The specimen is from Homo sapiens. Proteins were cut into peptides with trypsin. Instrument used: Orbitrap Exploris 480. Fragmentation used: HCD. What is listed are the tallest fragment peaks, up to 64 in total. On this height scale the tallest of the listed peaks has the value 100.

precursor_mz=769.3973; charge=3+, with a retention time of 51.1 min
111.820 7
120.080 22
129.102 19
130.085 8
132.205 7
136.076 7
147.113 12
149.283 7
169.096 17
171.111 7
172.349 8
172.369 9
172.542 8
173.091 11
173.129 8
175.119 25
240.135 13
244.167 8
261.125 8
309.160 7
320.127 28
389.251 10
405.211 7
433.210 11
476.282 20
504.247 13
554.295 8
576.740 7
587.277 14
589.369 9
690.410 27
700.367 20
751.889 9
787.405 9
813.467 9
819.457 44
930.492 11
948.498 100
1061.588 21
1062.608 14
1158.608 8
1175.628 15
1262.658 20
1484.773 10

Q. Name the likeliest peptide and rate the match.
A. TAM(+15.99)IATISPAASNIEETLSTLR 0.99

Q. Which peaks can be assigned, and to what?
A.
y8: 948.498
y7: 819.457
b3: 320.127
y6: 690.410
y1: 175.119
y9: 1061.588
y4: 476.282
y11: 1262.658
b7-H2O: 700.367
internal PA: 169.096
y10: 1175.628
b6-H2O: 587.277
b5: 504.247
internal PAA: 240.135
b2: 173.091
y8-H2O: 930.492
b4: 433.210
y14-NH3: 1484.773
y3: 389.251
b8-H2O: 787.405
y5: 589.369
internal PAASNI: 554.295
internal M(+15.99)I: 261.125
y10-NH3: 1158.608

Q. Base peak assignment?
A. Ion: y8. m/z: 948.498. Corresponds to the last 8 residues (EETLSTLR), charge 1+.